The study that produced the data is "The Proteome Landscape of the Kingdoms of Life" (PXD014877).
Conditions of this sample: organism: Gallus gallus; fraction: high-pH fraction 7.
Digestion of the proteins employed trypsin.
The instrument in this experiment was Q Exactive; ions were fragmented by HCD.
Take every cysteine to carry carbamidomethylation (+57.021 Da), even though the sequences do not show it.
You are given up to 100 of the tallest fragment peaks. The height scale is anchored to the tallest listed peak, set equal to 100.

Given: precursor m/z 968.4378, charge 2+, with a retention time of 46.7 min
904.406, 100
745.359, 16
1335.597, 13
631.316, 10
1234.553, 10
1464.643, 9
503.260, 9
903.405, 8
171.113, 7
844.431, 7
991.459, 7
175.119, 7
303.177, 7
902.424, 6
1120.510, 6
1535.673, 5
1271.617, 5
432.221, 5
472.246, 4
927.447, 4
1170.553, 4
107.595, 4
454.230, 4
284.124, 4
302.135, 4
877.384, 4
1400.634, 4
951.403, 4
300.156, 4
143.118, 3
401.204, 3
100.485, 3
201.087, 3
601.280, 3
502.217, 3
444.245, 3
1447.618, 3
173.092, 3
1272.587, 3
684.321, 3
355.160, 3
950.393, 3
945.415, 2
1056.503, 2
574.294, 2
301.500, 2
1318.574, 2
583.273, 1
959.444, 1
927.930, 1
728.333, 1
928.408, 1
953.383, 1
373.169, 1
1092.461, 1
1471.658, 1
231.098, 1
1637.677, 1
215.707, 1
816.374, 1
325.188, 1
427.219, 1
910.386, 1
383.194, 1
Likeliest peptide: VAETAETNEM[Oxidation]VNGAAEQR
Conf.: 99%
Modified residues: oxidation on M10
Calculated mass: 1934.8640 Da
Mass error: -1.5 ppm
Backbone bonds with an ion: 16 of 17
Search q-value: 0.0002
Observed mass: 1934.861 Da
Residues whose order the peaks leave open: V1-A2
Ion assignments: 143.118 (a2), 171.113 (b2), 173.092 (int. TA), 175.119 (y1), 201.087 (int. AE), 231.098 (int. ET), 284.124 (int. AET-H2O), 300.156 (b3), 302.135 (int. AET), 303.177 (y2), 383.194 (b4-H2O), 401.204 (b4), 432.221 (y3), 444.245 (a5), 454.230 (b5-H2O), 472.246 (b5), 503.260 (y4), 574.294 (y5), 583.273 (b6-H2O), 601.280 (b6), 631.316 (y6), 684.321 (b7-H2O), 728.333 (y7-NH3), 745.359 (y7), 816.374 (b8), 844.431 (y8), 910.386 (y17-NH3++), 945.415 (b9), 959.444 (precursor-H2O++), 991.459 (y9), 1056.503 (y10-CH4SO), 1092.461 (b10), 1120.510 (y10), 1170.553 (y11-CH4SO), 1234.553 (y11), 1318.574 (y12-NH3), 1335.597 (y12), 1400.634 (y13-CH4SO), 1447.618 (y13-NH3), 1464.643 (y13), 1535.673 (y14)